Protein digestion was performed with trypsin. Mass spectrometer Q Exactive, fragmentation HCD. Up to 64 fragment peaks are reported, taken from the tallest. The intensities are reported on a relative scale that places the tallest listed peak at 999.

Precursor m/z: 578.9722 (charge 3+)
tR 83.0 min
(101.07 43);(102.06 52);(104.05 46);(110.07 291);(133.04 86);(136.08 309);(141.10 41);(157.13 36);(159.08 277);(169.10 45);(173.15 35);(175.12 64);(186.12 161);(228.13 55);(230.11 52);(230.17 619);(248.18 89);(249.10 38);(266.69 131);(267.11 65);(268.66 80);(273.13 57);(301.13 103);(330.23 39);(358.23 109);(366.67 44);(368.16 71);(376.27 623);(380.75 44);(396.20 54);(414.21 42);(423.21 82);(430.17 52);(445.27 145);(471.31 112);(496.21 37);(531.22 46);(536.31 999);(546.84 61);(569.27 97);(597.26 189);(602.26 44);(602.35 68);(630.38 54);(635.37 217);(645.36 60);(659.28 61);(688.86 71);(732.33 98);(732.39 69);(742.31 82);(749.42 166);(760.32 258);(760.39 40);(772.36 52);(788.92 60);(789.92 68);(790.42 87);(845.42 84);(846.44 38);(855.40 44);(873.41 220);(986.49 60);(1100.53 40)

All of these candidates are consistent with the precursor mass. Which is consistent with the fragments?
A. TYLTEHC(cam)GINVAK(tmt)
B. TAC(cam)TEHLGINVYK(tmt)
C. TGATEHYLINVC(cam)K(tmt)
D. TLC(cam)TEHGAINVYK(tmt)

Option C: TGATEHYLINVC(cam)K(tmt). Looking at matched b and y ions, we get 1 for A, 1 for B, 13 for C and 2 for D.

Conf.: 99%
Fragment annotation: y1 +K(tmt) (376.27) | y2 +C(cam) (536.31) | y2²⁺ (268.66) | y3 +V (635.37) | y4 +N (749.42) | y11²⁺ (788.92) | b2 +TG (159.08) | b3 +A (230.11) | b6 +TEH (597.26) | b7 +Y (760.32) | b8 +L (873.41) | b9 +I (986.49) | b10 +N (1100.53) | y4-NH3 (732.39) | b7-H2O (742.31) | b8-H2O (855.40) | a6 (569.27) | a7 (732.33) | a8 (845.42) | int(IN) (228.13) | int(EH-H2O) (249.10) | int(EH) (267.11) | int(HY-CO) (273.13) | int(HY) (301.13) | int(TEH) (368.16) | int(HYL) (414.21) | int(EHY) (430.17) | int(TEHY) (531.22) | immonium E (102.06) | immonium H (110.07) | immonium C(cam) (133.04) | immonium Y (136.08) | intact tag (230.17)